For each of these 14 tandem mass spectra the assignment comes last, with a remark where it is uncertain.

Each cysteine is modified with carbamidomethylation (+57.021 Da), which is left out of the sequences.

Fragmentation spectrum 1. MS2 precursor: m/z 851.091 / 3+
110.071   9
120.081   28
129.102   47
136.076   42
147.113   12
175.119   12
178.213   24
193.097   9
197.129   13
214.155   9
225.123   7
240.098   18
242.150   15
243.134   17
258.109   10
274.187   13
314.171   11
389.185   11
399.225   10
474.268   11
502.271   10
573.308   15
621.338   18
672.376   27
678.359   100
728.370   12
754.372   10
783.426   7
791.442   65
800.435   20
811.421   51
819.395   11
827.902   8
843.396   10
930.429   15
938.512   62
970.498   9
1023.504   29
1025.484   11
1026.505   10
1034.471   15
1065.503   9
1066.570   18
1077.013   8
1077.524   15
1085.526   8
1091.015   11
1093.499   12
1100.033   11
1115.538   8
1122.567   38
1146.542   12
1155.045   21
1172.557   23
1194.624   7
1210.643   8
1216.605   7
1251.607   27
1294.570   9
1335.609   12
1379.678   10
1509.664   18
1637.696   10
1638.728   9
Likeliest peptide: no peptide assigned
Measured neutral mass: 2550.251 Da

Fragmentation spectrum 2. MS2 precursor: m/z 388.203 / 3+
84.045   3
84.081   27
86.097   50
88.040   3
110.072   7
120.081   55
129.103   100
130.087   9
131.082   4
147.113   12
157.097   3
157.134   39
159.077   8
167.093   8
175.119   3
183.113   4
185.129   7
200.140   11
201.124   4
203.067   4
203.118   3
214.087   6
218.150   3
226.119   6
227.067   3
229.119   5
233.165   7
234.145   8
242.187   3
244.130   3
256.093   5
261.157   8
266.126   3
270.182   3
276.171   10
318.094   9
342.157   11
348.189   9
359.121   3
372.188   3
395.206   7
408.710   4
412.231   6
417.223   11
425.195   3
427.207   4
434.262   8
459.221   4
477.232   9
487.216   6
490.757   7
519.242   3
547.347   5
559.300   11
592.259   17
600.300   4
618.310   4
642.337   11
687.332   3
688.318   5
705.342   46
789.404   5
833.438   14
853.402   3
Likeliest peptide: [Acetyl]-SISKLSEN[Deamidated]NK, good
Share of listed intensity explained: 49%; Measured neutral mass: 1161.587 Da
Annotation:
84.045   3 [Imm-E-H2O]
84.081   27 [Imm-K-NH3]
86.097   50 [Imm-L/I]
88.040   3 [n/a]
110.072   7 [n/a]
120.081   55 [n/a]
129.103   100 [y1-H2O]
130.087   9 [y1-NH3]
131.082   4 [y2++]
147.113   12 [y1]
157.097   3 [n/a]
157.134   39 [n/a]
159.077   8 [n/a]
167.093   8 [n/a]
175.119   3 [n/a]
183.113   4 [n/a]
185.129   7 [n/a]
200.140   11 [n/a]
201.124   4 [n/a]
203.067   4 [n/a]
203.118   3 [n/a]
214.087   6 [n/a]
218.150   3 [n/a]
226.119   6 [n/a]
227.067   3 [n/a]
229.119   5 [n/a]
233.165   7 [n/a]
234.145   8 [n/a]
242.187   3 [n/a]
244.130   3 [y2-NH3]
256.093   5 [n/a]
261.157   8 [y2]
266.126   3 [n/a]
270.182   3 [n/a]
276.171   10 [n/a]
318.094   9 [n/a]
342.157   11 [n/a]
348.189   9 [n/a]
359.121   3 [int EN[Deamidated]N]
372.188   3 [n/a]
395.206   7 [n/a]
408.710   4 [y7-NH3++]
412.231   6 [n/a]
417.223   11 [y7++]
425.195   3 [n/a]
427.207   4 [n/a]
434.262   8 [n/a]
459.221   4 [n/a]
477.232   9 [n/a]
487.216   6 [y4-H2O]
490.757   7 [n/a]
519.242   3 [n/a]
547.347   5 [n/a]
559.300   11 [n/a]
592.259   17 [y5]
600.300   4 [n/a]
618.310   4 [n/a]
642.337   11 [n/a]
687.332   3 [y6-H2O]
688.318   5 [y6-NH3]
705.342   46 [y6]
789.404   5 [n/a]
833.438   14 [y7]
853.402   3 [n/a]

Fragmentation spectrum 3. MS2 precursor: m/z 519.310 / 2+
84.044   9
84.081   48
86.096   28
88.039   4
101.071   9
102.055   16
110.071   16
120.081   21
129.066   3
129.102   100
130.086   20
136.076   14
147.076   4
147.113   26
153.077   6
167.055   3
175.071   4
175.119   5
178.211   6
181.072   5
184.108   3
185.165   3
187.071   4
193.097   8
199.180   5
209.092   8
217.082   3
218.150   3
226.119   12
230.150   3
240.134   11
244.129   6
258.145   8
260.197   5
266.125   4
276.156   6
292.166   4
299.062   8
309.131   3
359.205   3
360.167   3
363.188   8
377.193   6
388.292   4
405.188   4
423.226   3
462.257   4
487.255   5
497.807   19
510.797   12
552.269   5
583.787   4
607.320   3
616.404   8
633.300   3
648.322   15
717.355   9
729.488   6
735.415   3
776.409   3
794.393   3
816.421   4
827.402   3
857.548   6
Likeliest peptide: [Acetyl]-HQILDKIK via the M+1 peak, firm
Share of listed intensity explained: 48%; Measured neutral mass: 1036.605 Da (M+1 peak)
Annotation:
84.044   9 [Imm-Q-NH3]
84.081   48 [Imm-K-NH3]
86.096   28 [Imm-L/I]
88.039   4 [Imm-D]
101.071   9 [Imm-Q]
102.055   16 [n/a]
110.071   16 [Imm-H]
120.081   21 [n/a]
129.066   3 [n/a]
129.102   100 [y1-H2O]
130.086   20 [y1-NH3]
136.076   14 [n/a]
147.076   4 [n/a]
147.113   26 [y1]
153.077   6 [n/a]
167.055   3 [n/a]
175.071   4 [n/a]
175.119   5 [n/a]
178.211   6 [n/a]
181.072   5 [n/a]
184.108   3 [n/a]
185.165   3 [n/a]
187.071   4 [n/a]
193.097   8 [n/a]
199.180   5 [n/a]
209.092   8 [n/a]
217.082   3 [n/a]
218.150   3 [n/a]
226.119   12 [n/a]
230.150   3 [n/a]
240.134   11 [n/a]
244.129   6 [n/a]
258.145   8 [n/a]
260.197   5 [y2]
266.125   4 [n/a]
276.156   6 [n/a]
292.166   4 [n/a]
299.062   8 [n/a]
309.131   3 [n/a]
359.205   3 [n/a]
360.167   3 [n/a]
363.188   8 [n/a]
377.193   6 [n/a]
388.292   4 [y3]
405.188   4 [n/a]
423.226   3 [n/a]
462.257   4 [n/a]
487.255   5 [n/a]
497.807   19 [n/a]
510.797   12 [n/a]
552.269   5 [n/a]
583.787   4 [n/a]
607.320   3 [n/a]
616.404   8 [y5]
633.300   3 [n/a]
648.322   15 [n/a]
717.355   9 [n/a]
729.488   6 [y6]
735.415   3 [n/a]
776.409   3 [n/a]
794.393   3 [n/a]
816.421   4 [n/a]
827.402   3 [n/a]
857.548   6 [y7]

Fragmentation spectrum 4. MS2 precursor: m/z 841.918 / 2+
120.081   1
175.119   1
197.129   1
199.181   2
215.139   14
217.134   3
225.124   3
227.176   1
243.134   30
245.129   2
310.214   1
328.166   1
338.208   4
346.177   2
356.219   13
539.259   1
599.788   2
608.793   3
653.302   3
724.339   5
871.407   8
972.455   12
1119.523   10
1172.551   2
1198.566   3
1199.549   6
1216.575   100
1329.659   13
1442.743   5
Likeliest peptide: no reliable match
Measured neutral mass: 1681.821 Da

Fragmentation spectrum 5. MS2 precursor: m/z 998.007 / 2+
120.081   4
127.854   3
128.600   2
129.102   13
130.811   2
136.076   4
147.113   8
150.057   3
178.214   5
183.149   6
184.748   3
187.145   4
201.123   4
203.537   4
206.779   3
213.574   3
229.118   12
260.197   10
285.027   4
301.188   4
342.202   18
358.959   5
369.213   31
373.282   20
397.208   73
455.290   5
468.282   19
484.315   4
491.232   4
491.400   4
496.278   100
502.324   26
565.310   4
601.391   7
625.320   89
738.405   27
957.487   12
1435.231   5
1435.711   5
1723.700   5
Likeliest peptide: none found
Measured neutral mass: 1993.999 Da

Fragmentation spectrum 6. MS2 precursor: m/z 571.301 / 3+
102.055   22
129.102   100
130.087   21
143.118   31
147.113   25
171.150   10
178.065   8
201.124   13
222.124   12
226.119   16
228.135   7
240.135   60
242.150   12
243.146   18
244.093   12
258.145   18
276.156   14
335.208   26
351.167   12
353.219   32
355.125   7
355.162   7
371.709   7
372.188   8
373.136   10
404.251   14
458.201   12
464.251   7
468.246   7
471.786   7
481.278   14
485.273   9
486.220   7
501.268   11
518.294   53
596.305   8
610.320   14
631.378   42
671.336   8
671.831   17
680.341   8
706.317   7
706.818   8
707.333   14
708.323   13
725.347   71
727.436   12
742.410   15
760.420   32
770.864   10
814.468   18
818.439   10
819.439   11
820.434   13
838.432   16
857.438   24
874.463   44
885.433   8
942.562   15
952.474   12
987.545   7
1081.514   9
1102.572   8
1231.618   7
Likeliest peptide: [Glu->pyro-Glu]-EKIQEDINEINKEK, firm
Share of listed intensity explained: 78%; Measured neutral mass: 1710.881 Da
Annotation:
102.055   22 [Imm-E]
129.102   100 [y1-H2O]
130.087   21 [y1-NH3]
143.118   31 [n/a]
147.113   25 [y1]
171.150   10 [n/a]
178.065   8 [n/a]
201.124   13 [n/a]
222.124   12 [b2-H2O]
226.119   16 [n/a]
228.135   7 [int IN]
240.135   60 [b2]
242.150   12 [int IQ]
243.146   18 [int NK]
244.093   12 [int NE]
258.145   18 [y2-H2O]
276.156   14 [y2]
335.208   26 [b3-H2O]
351.167   12 [n/a]
353.219   32 [b3]
355.125   7 [int QED-H2O]
355.162   7 [n/a]
371.709   7 [y6-H2O++]
372.188   8 [int NKE]
373.136   10 [int QED]
404.251   14 [y3]
458.201   12 [n/a]
464.251   7 [b4-NH3]
468.246   7 [n/a]
471.786   7 [n/a]
481.278   14 [b4]
485.273   9 [y8-H2O++]
486.220   7 [int IQED]
501.268   11 [y4-NH3]
518.294   53 [y4]
596.305   8 [n/a]
610.320   14 [b5]
631.378   42 [y5]
671.336   8 [y11-H2O++]
671.831   17 [y11-NH3++]
680.341   8 [y11++]
706.317   7 [n/a]
706.818   8 [n/a]
707.333   14 [b6-H2O]
708.323   13 [b6-NH3]
725.347   71 [b6]
727.436   12 [n/a]
742.410   15 [y6-H2O]
760.420   32 [y6]
770.864   10 [n/a]
814.468   18 [n/a]
818.439   10 [n/a]
819.439   11 [n/a]
820.434   13 [n/a]
838.432   16 [b7]
857.438   24 [y7-NH3]
874.463   44 [y7]
885.433   8 [n/a]
942.562   15 [n/a]
952.474   12 [b8]
987.545   7 [y8]
1081.514   9 [b9]
1102.572   8 [y9]
1231.618   7 [y10]

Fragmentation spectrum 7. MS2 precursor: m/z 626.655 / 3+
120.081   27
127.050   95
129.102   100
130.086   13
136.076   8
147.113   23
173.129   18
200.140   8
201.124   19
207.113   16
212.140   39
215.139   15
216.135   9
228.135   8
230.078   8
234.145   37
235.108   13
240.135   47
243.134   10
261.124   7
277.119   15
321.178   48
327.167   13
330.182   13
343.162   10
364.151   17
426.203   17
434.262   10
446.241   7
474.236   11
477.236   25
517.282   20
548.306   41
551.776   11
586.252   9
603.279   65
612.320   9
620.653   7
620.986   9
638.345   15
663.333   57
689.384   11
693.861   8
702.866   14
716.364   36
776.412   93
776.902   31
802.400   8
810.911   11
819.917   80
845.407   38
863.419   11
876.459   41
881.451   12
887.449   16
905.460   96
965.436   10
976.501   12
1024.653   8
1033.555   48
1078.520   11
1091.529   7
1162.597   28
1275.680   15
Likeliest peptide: unidentified
Measured neutral mass: 1876.943 Da

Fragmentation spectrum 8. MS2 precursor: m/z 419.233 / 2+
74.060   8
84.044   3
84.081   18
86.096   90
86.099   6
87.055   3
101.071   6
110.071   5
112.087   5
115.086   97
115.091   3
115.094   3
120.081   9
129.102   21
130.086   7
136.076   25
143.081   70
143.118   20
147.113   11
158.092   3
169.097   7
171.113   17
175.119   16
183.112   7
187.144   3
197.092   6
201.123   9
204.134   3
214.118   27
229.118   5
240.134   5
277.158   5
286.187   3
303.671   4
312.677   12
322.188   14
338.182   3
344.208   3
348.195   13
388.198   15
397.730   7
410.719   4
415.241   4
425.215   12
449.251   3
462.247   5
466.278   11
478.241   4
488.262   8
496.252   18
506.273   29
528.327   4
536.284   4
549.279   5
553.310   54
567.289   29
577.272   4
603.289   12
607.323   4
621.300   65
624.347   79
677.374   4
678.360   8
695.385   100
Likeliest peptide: [Acetyl]-VAASYRK via the M+1 peak, good
Share of listed intensity explained: 37%; Measured neutral mass: 836.451 Da (M+1 peak)
Annotation:
74.060   8 [n/a]
84.044   3 [n/a]
84.081   18 [Imm-K-NH3]
86.096   90 [n/a]
86.099   6 [n/a]
87.055   3 [n/a]
101.071   6 [n/a]
110.071   5 [n/a]
112.087   5 [Imm-R-NH3]
115.086   97 [n/a]
115.091   3 [n/a]
115.094   3 [n/a]
120.081   9 [n/a]
129.102   21 [y1-H2O]
130.086   7 [y1-NH3]
136.076   25 [Imm-Y]
143.081   70 [n/a]
143.118   20 [n/a]
147.113   11 [y1]
158.092   3 [n/a]
169.097   7 [n/a]
171.113   17 [n/a]
175.119   16 [n/a]
183.112   7 [n/a]
187.144   3 [n/a]
197.092   6 [n/a]
201.123   9 [n/a]
204.134   3 [n/a]
214.118   27 [n/a]
229.118   5 [n/a]
240.134   5 [n/a]
277.158   5 [y4++]
286.187   3 [y2-NH3]
303.671   4 [y5-H2O++]
312.677   12 [y5++]
322.188   14 [n/a]
338.182   3 [n/a]
344.208   3 [n/a]
348.195   13 [y6++]
388.198   15 [n/a]
397.730   7 [n/a]
410.719   4 [n/a]
415.241   4 [n/a]
425.215   12 [n/a]
449.251   3 [y3-NH3]
462.247   5 [n/a]
466.278   11 [y3]
478.241   4 [int ASYR]
488.262   8 [n/a]
496.252   18 [n/a]
506.273   29 [n/a]
528.327   4 [n/a]
536.284   4 [y4-NH3]
549.279   5 [n/a]
553.310   54 [y4]
567.289   29 [n/a]
577.272   4 [n/a]
603.289   12 [n/a]
607.323   4 [y5-NH3]
621.300   65 [n/a]
624.347   79 [y5]
677.374   4 [y6-H2O]
678.360   8 [y6-NH3]
695.385   100 [y6]

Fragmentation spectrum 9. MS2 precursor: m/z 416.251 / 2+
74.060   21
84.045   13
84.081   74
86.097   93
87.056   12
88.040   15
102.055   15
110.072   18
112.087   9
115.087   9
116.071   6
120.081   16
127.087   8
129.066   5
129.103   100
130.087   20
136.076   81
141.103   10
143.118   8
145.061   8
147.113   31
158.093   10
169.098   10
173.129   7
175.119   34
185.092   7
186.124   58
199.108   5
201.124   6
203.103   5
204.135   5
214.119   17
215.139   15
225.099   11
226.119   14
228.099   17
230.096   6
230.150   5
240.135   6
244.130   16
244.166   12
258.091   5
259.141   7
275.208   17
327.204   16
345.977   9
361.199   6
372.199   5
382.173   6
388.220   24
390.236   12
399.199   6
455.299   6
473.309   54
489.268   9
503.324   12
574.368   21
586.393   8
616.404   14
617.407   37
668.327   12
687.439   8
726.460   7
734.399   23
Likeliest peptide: [Acetyl]-TTIPTKK via the M+1 peak, good
Share of listed intensity explained: 39%; Measured neutral mass: 830.487 Da (M+1 peak)
Annotation:
74.060   21 [Imm-T]
84.045   13 [n/a]
84.081   74 [Imm-K-NH3]
86.097   93 [Imm-L/I]
87.056   12 [n/a]
88.040   15 [n/a]
102.055   15 [n/a]
110.072   18 [n/a]
112.087   9 [n/a]
115.087   9 [n/a]
116.071   6 [a1]
120.081   16 [n/a]
127.087   8 [n/a]
129.066   5 [n/a]
129.103   100 [y1-H2O]
130.087   20 [y1-NH3]
136.076   81 [n/a]
141.103   10 [n/a]
143.118   8 [n/a]
145.061   8 [n/a]
147.113   31 [y1]
158.093   10 [n/a]
169.098   10 [n/a]
173.129   7 [n/a]
175.119   34 [n/a]
185.092   7 [n/a]
186.124   58 [n/a]
199.108   5 [n/a]
201.124   6 [n/a]
203.103   5 [n/a]
204.135   5 [n/a]
214.119   17 [n/a]
215.139   15 [n/a]
225.099   11 [n/a]
226.119   14 [n/a]
228.099   17 [n/a]
230.096   6 [n/a]
230.150   5 [n/a]
240.135   6 [n/a]
244.130   16 [n/a]
244.166   12 [n/a]
258.091   5 [n/a]
259.141   7 [n/a]
275.208   17 [y2]
327.204   16 [int PTK]
345.977   9 [n/a]
361.199   6 [n/a]
372.199   5 [n/a]
382.173   6 [n/a]
388.220   24 [n/a]
390.236   12 [n/a]
399.199   6 [n/a]
455.299   6 [y4-H2O]
473.309   54 [y4]
489.268   9 [n/a]
503.324   12 [n/a]
574.368   21 [n/a]
586.393   8 [y5]
616.404   14 [n/a]
617.407   37 [n/a]
668.327   12 [n/a]
687.439   8 [y6]
726.460   7 [n/a]
734.399   23 [n/a]

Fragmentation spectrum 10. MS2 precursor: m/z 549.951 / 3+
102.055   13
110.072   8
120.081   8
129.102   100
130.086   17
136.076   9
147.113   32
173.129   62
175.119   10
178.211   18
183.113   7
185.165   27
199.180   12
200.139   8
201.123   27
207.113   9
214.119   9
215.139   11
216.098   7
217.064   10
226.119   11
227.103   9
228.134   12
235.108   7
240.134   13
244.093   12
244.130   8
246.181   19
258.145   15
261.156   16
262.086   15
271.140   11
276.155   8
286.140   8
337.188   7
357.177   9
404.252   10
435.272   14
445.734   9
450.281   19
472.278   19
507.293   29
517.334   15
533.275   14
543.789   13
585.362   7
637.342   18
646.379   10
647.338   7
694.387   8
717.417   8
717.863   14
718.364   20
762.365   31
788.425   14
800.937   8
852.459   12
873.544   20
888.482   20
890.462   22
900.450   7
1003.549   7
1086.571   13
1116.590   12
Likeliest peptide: M[Oxidation]NIGNVIKDGTDINK, firm
Share of listed intensity explained: 29%; Measured neutral mass: 1646.831 Da
Annotation:
102.055   13 [n/a]
110.072   8 [n/a]
120.081   8 [n/a]
129.102   100 [y1-H2O]
130.086   17 [y1-NH3]
136.076   9 [n/a]
147.113   32 [y1]
173.129   62 [n/a]
175.119   10 [n/a]
178.211   18 [n/a]
183.113   7 [n/a]
185.165   27 [n/a]
199.180   12 [n/a]
200.139   8 [n/a]
201.123   27 [n/a]
207.113   9 [n/a]
214.119   9 [n/a]
215.139   11 [n/a]
216.098   7 [n/a]
217.064   10 [n/a]
226.119   11 [n/a]
227.103   9 [n/a]
228.134   12 [n/a]
235.108   7 [n/a]
240.134   13 [n/a]
244.093   12 [n/a]
244.130   8 [y2-NH3]
246.181   19 [n/a]
258.145   15 [n/a]
261.156   16 [y2]
262.086   15 [b2]
271.140   11 [n/a]
276.155   8 [n/a]
286.140   8 [n/a]
337.188   7 [n/a]
357.177   9 [n/a]
404.252   10 [n/a]
435.272   14 [n/a]
445.734   9 [y8++]
450.281   19 [n/a]
472.278   19 [n/a]
507.293   29 [n/a]
517.334   15 [n/a]
533.275   14 [n/a]
543.789   13 [n/a]
585.362   7 [n/a]
637.342   18 [y12++]
646.379   10 [n/a]
647.338   7 [y6]
694.387   8 [b7-CH4SO]
717.417   8 [n/a]
717.863   14 [n/a]
718.364   20 [n/a]
762.365   31 [y7]
788.425   14 [n/a]
800.937   8 [n/a]
852.459   12 [n/a]
873.544   20 [n/a]
888.482   20 [n/a]
890.462   22 [y8]
900.450   7 [n/a]
1003.549   7 [y9]
1086.571   13 [n/a]
1116.590   12 [n/a]

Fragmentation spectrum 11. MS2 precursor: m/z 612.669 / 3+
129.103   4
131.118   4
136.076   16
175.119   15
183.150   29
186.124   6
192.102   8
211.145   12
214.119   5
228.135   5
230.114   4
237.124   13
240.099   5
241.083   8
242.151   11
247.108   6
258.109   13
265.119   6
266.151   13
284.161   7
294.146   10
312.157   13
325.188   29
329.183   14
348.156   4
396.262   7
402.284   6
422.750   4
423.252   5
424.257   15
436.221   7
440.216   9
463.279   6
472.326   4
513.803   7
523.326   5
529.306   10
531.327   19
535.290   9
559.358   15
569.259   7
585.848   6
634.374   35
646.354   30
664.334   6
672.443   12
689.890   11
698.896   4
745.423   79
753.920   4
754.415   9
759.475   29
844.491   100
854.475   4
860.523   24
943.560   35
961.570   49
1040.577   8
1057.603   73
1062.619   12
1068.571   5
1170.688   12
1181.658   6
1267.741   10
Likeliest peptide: [Glu->pyro-Glu]-ESLQEPINVVVDEVKR, firm
Share of listed intensity explained: 71%; Measured neutral mass: 1834.985 Da
Annotation:
129.103   4 [n/a]
131.118   4 [n/a]
136.076   16 [n/a]
175.119   15 [y1]
183.150   29 [int PI-CO]
186.124   6 [int NV-CO]
192.102   8 [n/a]
211.145   12 [int PI]
214.119   5 [int NV]
228.135   5 [int IN]
230.114   4 [int QE-CO]
237.124   13 [n/a]
240.099   5 [int QE-H2O]
241.083   8 [n/a]
242.151   11 [int LQ]
247.108   6 [n/a]
258.109   13 [int QE]
265.119   6 [n/a]
266.151   13 [n/a]
284.161   7 [a3]
294.146   10 [b3-H2O]
312.157   13 [b3]
325.188   29 [int PIN]
329.183   14 [int SLQ]
348.156   4 [n/a]
396.262   7 [n/a]
402.284   6 [y3]
422.750   4 [y7++]
423.252   5 [n/a]
424.257   15 [int PINV]
436.221   7 [n/a]
440.216   9 [b4]
463.279   6 [y8-H2O++]
472.326   4 [n/a]
513.803   7 [n/a]
523.326   5 [int PINVV]
529.306   10 [y9++]
531.327   19 [y4]
535.290   9 [n/a]
559.358   15 [n/a]
569.259   7 [b5]
585.848   6 [y10++]
634.374   35 [y11++]
646.354   30 [y5]
664.334   6 [n/a]
672.443   12 [n/a]
689.890   11 [y12-H2O++]
698.896   4 [y12++]
745.423   79 [y6]
753.920   4 [y13-H2O++]
754.415   9 [y13-NH3++]
759.475   29 [n/a]
844.491   100 [y7]
854.475   4 [y15-NH3++]
860.523   24 [n/a]
943.560   35 [y8]
961.570   49 [n/a]
1040.577   8 [y9-NH3]
1057.603   73 [y9]
1062.619   12 [n/a]
1068.571   5 [n/a]
1170.688   12 [y10]
1181.658   6 [n/a]
1267.741   10 [y11]

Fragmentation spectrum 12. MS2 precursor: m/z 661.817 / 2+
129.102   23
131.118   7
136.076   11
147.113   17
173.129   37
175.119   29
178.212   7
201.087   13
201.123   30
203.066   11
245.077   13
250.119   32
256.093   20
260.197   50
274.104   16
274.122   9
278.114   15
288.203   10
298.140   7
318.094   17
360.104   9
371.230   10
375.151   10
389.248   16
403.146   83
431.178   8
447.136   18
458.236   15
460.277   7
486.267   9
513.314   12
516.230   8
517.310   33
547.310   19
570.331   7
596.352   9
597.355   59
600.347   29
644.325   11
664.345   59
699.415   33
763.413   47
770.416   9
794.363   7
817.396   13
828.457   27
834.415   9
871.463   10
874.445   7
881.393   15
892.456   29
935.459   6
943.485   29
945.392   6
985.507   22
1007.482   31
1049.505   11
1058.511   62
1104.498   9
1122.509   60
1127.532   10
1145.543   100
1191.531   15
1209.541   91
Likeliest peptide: ISDDEVM[Oxidation]QTIR, firm
Share of listed intensity explained: 58%; Measured neutral mass: 1321.619 Da
Annotation:
129.102   23 [n/a]
131.118   7 [n/a]
136.076   11 [n/a]
147.113   17 [n/a]
173.129   37 [a2]
175.119   29 [y1]
178.212   7 [n/a]
201.087   13 [n/a]
201.123   30 [b2]
203.066   11 [n/a]
245.077   13 [n/a]
250.119   32 [n/a]
256.093   20 [n/a]
260.197   50 [n/a]
274.104   16 [n/a]
274.122   9 [n/a]
278.114   15 [n/a]
288.203   10 [y2]
298.140   7 [b3-H2O]
318.094   17 [int SDD]
360.104   9 [int DDE]
371.230   10 [n/a]
375.151   10 [n/a]
389.248   16 [y3]
403.146   83 [n/a]
431.178   8 [b4]
447.136   18 [int SDDE]
458.236   15 [n/a]
460.277   7 [n/a]
486.267   9 [n/a]
513.314   12 [n/a]
516.230   8 [n/a]
517.310   33 [y4]
547.310   19 [n/a]
570.331   7 [n/a]
596.352   9 [n/a]
597.355   59 [n/a]
600.347   29 [y5-CH4SO]
644.325   11 [n/a]
664.345   59 [y5]
699.415   33 [y6-CH4SO]
763.413   47 [y6]
770.416   9 [n/a]
794.363   7 [n/a]
817.396   13 [n/a]
828.457   27 [y7-CH4SO]
834.415   9 [n/a]
871.463   10 [n/a]
874.445   7 [y7-H2O]
881.393   15 [n/a]
892.456   29 [y7]
935.459   6 [n/a]
943.485   29 [y8-CH4SO]
945.392   6 [n/a]
985.507   22 [n/a]
1007.482   31 [y8]
1049.505   11 [n/a]
1058.511   62 [y9-CH4SO]
1104.498   9 [y9-H2O]
1122.509   60 [y9]
1127.532   10 [n/a]
1145.543   100 [y10-CH4SO]
1191.531   15 [y10-H2O]
1209.541   91 [y10]

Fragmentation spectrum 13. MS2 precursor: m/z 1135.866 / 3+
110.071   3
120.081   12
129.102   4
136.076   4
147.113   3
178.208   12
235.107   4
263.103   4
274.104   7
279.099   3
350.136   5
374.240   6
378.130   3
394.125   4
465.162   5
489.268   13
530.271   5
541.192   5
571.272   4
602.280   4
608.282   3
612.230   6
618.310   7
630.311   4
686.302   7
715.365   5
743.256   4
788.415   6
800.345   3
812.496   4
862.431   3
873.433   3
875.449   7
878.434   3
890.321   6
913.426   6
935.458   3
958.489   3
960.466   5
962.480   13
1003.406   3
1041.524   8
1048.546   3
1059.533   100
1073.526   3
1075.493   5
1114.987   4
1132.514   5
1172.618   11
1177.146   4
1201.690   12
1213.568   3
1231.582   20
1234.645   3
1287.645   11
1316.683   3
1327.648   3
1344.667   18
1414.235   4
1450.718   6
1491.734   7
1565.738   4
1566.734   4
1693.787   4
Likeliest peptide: SADLSGVKDSN[Deamidated]GVIFSDFDYDIPSSGLEN[Deamidated]NIK, good or SADLSGVKDSN[Deamidated]GVIFSDFDYDIPSSGLENN[Deamidated]IK, speculative
Share of listed intensity explained: 76%; Measured neutral mass: 3404.576 Da
Annotation (best match):
110.071   3 [n/a]
120.081   12 [Imm-F]
129.102   4 [y1-H2O]
136.076   4 [Imm-Y]
147.113   3 [y1]
178.208   12 [n/a]
235.107   4 [int FS]
263.103   4 [int DF]
274.104   7 [b3]
279.099   3 [int DY]
350.136   5 [int FSD]
374.240   6 [y3]
378.130   3 [int DFD]
394.125   4 [int DYD]
465.162   5 [int SDFD]
489.268   13 [y4]
530.271   5 [y10++]
541.192   5 [int DFDY]
571.272   4 [int PSSGLE]
602.280   4 [n/a]
608.282   3 [n/a]
612.230   6 [n/a]
618.310   7 [y5]
630.311   4 [b7]
686.302   7 [n/a]
715.365   5 [n/a]
743.256   4 [n/a]
788.415   6 [y7]
800.345   3 [n/a]
812.496   4 [n/a]
862.431   3 [n/a]
873.433   3 [b9]
875.449   7 [y8]
878.434   3 [n/a]
890.321   6 [n/a]
913.426   6 [n/a]
935.458   3 [n/a]
958.489   3 [n/a]
960.466   5 [b10]
962.480   13 [y9]
1003.406   3 [n/a]
1041.524   8 [y10-H2O]
1048.546   3 [n/a]
1059.533   100 [y10]
1073.526   3 [n/a]
1075.493   5 [b11]
1114.987   4 [n/a]
1132.514   5 [b12]
1172.618   11 [y11]
1177.146   4 [n/a]
1201.690   12 [n/a]
1213.568   3 [b13-H2O]
1231.582   20 [b13]
1234.645   3 [n/a]
1287.645   11 [y12]
1316.683   3 [a14]
1327.648   3 [b14-NH3]
1344.667   18 [b14]
1414.235   4 [n/a]
1450.718   6 [y13]
1491.734   7 [b15]
1565.738   4 [y14]
1566.734   4 [y14 M+1]
1693.787   4 [b17]

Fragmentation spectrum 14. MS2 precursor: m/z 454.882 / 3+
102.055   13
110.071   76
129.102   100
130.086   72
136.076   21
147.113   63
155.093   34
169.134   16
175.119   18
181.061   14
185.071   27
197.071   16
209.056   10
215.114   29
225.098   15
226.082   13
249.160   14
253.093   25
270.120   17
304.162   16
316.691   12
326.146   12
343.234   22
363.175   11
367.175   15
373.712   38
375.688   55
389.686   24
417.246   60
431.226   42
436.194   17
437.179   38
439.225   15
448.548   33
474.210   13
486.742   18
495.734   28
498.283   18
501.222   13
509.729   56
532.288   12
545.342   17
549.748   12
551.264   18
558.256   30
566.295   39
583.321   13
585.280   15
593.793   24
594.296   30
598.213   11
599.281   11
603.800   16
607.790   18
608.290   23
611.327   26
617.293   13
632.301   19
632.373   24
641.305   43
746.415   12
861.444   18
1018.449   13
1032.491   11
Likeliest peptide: QNEEN[Deamidated]NSKLER via the M+1 peak, firm
Share of listed intensity explained: 27%; Measured neutral mass: 1361.624 Da (M+1 peak)
Annotation:
102.055   13 [Imm-E]
110.071   76 [n/a]
129.102   100 [n/a]
130.086   72 [n/a]
136.076   21 [n/a]
147.113   63 [n/a]
155.093   34 [n/a]
169.134   16 [n/a]
175.119   18 [y1]
181.061   14 [n/a]
185.071   27 [n/a]
197.071   16 [n/a]
209.056   10 [n/a]
215.114   29 [a2]
225.098   15 [b2-H2O]
226.082   13 [b2-NH3]
249.160   14 [n/a]
253.093   25 [n/a]
270.120   17 [n/a]
304.162   16 [y2]
316.691   12 [y5++]
326.146   12 [n/a]
343.234   22 [n/a]
363.175   11 [n/a]
367.175   15 [n/a]
373.712   38 [y6++]
375.688   55 [n/a]
389.686   24 [n/a]
417.246   60 [y3]
431.226   42 [y7++]
436.194   17 [n/a]
437.179   38 [n/a]
439.225   15 [n/a]
448.548   33 [prec-H2O+++]
474.210   13 [n/a]
486.742   18 [y8-H2O++]
495.734   28 [n/a]
498.283   18 [n/a]
501.222   13 [n/a]
509.729   56 [n/a]
532.288   12 [n/a]
545.342   17 [y4]
549.748   12 [n/a]
551.264   18 [y9-H2O++]
558.256   30 [n/a]
566.295   39 [n/a]
583.321   13 [n/a]
585.280   15 [n/a]
593.793   24 [n/a]
594.296   30 [n/a]
598.213   11 [b5-H2O]
599.281   11 [n/a]
603.800   16 [n/a]
607.790   18 [n/a]
608.290   23 [y10-H2O++]
611.327   26 [n/a]
617.293   13 [y10++]
632.301   19 [n/a]
632.373   24 [y5]
641.305   43 [n/a]
746.415   12 [y6]
861.444   18 [y7]
1018.449   13 [n/a]
1032.491   11 [n/a]

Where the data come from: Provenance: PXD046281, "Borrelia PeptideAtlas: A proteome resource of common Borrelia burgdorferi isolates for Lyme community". Species of origin: Borreliella burgdorferi.